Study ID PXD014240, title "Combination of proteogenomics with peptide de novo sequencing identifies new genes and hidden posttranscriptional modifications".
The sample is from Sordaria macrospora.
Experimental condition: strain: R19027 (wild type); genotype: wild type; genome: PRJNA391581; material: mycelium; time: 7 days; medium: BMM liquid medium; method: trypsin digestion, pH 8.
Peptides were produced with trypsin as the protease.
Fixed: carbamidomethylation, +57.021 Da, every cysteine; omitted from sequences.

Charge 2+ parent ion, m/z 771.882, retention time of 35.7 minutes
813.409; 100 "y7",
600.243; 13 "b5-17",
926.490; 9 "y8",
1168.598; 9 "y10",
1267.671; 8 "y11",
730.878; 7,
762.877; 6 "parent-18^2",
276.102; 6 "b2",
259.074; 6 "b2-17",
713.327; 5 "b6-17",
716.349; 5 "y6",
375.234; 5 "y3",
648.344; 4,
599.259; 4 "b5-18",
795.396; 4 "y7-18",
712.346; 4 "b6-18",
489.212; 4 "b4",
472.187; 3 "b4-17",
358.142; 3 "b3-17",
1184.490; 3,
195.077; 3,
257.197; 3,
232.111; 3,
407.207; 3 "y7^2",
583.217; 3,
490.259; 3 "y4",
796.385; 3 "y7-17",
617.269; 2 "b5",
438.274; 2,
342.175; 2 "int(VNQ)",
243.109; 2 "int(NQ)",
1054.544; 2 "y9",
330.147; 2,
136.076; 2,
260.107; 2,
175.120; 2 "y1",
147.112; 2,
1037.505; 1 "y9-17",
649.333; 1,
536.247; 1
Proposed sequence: QM[Oxidation]VNQIPPEDLSR
Certainty: very strong
Other candidates: none in contention
Modified residues: oxidation on M2 | Formula: C64H107N19O23S | Theoretical neutral mass: 1541.7508 Da | Explained intensity: 84% | Bonds covered: 9 of 12 | Organism: Sordaria macrospora | Measured neutral mass: 1541.749 Da